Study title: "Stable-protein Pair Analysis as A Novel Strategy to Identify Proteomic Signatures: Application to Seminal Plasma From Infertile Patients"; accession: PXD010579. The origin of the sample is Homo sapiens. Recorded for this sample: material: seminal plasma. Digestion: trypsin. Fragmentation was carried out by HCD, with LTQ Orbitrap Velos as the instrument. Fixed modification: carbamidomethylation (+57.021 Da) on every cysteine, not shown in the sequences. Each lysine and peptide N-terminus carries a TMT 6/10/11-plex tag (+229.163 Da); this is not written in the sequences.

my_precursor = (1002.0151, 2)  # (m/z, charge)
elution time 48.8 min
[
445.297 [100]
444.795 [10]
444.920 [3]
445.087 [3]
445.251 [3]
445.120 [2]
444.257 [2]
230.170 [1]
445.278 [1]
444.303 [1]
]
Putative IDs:
1) TQNPSQDQGNSPSGK, possible, 60%
Ions assigned: 230.170 whole tag